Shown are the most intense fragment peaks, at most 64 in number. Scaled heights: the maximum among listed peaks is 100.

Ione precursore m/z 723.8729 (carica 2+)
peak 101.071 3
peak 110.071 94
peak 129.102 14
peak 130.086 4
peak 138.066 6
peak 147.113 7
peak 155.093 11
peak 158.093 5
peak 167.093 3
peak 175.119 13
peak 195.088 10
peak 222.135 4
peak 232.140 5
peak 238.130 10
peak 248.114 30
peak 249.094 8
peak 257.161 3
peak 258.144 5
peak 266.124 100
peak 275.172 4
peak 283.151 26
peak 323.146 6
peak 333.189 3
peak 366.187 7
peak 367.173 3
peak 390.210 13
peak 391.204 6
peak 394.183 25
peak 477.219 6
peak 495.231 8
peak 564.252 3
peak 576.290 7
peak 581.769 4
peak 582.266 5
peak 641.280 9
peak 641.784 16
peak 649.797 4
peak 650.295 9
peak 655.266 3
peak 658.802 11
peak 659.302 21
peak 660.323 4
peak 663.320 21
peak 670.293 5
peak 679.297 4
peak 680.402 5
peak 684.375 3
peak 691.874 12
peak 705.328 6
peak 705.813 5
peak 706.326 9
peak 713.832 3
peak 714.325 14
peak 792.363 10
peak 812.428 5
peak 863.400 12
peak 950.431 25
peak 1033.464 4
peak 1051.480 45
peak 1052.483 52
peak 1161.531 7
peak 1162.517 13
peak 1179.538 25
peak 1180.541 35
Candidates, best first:
1) (cam)-RVEELQM(ox)NVQK - outside chance, 20%
2) RVE(cam)ELQM(ox)NVQK - outside chance, 10%
3) RVEE(cam)LQM(ox)NVQK - outside chance, 10%
The doubt is over which residue is modified.
Neutral mass: 1445.731 Da
Fragment ions under the best match:
147.113  y1
275.172  y2
684.375  b5
812.428  b6
129.102  y1-H2O
130.086  y1-NH3
257.161  y2-H2O
258.144  y2-NH3
691.874  precursor-CH4SO++
101.071  Q immonium

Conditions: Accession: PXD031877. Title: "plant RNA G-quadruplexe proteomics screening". Biological source: Arabidopsis thaliana. Proteomics screen to find RNA G-quadruplex (rG4) binding proteins in Arabidopsis thaliana. Biotinylated rG4 bait or single-stranded RNA (for comparison) was used to pull down proteins from seedling lysate, with two biological repeats per bait. The sample: material: 7-day-old seedling lysate. The protein sample was treated with trypsin for digestion. Acquisition instrument: Q Exactive HF-X.